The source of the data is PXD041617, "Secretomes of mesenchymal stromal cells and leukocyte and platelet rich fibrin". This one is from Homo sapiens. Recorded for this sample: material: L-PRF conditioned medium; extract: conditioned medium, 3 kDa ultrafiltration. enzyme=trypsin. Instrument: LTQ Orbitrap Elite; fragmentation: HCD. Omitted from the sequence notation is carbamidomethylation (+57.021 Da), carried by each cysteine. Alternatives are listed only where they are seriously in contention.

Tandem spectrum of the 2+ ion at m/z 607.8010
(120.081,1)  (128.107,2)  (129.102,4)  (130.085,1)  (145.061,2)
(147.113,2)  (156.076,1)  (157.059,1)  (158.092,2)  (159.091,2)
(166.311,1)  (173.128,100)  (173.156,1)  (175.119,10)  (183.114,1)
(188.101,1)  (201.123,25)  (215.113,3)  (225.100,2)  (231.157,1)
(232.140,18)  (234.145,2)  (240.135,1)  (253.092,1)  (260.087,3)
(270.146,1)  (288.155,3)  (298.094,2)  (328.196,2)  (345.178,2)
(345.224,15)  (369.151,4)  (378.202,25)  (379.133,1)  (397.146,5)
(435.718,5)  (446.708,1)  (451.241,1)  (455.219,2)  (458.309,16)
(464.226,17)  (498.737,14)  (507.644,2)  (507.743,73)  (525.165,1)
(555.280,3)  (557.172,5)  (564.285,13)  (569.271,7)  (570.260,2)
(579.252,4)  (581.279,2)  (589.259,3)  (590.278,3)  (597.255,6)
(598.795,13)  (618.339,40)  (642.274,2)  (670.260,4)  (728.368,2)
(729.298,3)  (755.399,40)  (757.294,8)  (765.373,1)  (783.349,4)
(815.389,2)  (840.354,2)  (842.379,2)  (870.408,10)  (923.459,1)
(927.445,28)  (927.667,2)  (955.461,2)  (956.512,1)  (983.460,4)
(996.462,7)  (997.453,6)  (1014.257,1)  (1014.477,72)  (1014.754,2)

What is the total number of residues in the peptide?
Peptide length = 11 residues.

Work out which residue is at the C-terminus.
R, that is, arginine.

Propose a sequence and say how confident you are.
SLSGDHCIIGR (0.99)

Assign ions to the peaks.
{"SG internal": 145.061, "y1-NH3": 158.092, "a2": 173.128, "y1": 175.119, "b2-H2O": 183.114, "b2": 201.123, "y2-NH3": 215.113, "DH-CO internal": 225.100, "y2": 232.140, "DH internal": 253.092, "SGD internal": 260.087, "b3-H2O": 270.146, "b3": 288.155, "HC internal": 298.094, "y3-NH3": 328.196, "b4": 345.178, "y3": 345.224, "y6^2": 378.202, "SGDH internal": 397.146, "y7^2": 435.718, "y8-H2O^2": 455.219, "y4": 458.309, "y8^2": 464.226, "y9-H2O^2": 498.737, "y9^2": 507.743, "y10-H2O^2": 555.280, "y10^2": 564.285, "b6-H2O": 579.252, "precursor-H2O^2": 598.795, "y5": 618.339, "a7": 729.298, "y6": 755.399, "b7": 757.294, "y8": 927.445, "a9": 955.461, "b9": 983.460, "y9-H2O": 996.462, "y9-NH3": 997.453, "y9": 1014.477}

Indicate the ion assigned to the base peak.
The ion observed at m/z 173.128 is a2. It represents the first 2 residues (SL), charge 1+, minus CO.